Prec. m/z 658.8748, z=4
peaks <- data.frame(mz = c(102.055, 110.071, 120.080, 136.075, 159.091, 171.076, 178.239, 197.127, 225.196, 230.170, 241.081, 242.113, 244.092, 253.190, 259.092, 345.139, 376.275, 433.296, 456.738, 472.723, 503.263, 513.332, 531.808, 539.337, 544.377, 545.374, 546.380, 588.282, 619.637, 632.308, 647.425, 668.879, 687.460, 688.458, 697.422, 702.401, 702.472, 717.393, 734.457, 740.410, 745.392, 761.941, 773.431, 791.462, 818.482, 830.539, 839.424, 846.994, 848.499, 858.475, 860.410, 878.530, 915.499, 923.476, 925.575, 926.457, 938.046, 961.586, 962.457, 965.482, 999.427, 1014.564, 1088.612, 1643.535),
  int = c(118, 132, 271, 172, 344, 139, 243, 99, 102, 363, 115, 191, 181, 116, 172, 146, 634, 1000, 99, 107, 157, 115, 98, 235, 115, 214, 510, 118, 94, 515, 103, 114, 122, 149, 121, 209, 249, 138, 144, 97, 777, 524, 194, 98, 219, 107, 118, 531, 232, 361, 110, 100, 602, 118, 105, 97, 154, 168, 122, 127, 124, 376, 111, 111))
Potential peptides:
- [+229.1629]-GTDELLGVTDQVTIINSTLGK[+229.1629] (confident)
PTMs: a TMT 6/10/11-plex tag on the N-terminus and a TMT 6/10/11-plex tag on K21 | Formula: C109[13C]8H200N26[15N]2O39 | Monoisotopic mass: 2631.4737 Da | Error: -1.4 ppm | Explained intensity: 45% | Bonds covered: 13 of 20 | Species: Felis catus | Measured neutral mass: 2631.470 Da
Labelled peaks: imm(E) 102.055 | intact tag 230.170 | internal-TDQ 345.139 | y1 376.275 | y2 433.296 | b3 503.263 | y3 546.380 | b4 632.308 | y4 647.425 | a5 717.393 | y5 734.457 | b5 745.392 | y6 848.499 | b6 858.475 | b7 915.499 | y7 961.586 | b8 1014.564

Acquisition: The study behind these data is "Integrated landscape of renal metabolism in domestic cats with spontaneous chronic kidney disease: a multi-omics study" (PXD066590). Sample origin: Felis catus. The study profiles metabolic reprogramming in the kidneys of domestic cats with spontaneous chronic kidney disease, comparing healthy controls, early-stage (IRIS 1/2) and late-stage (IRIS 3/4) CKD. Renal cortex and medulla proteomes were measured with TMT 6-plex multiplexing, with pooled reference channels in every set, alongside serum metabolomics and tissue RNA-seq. Sample details: material: kidney cortex. The protease here was trypsin. Instrument for these spectra: Orbitrap Fusion Lumos.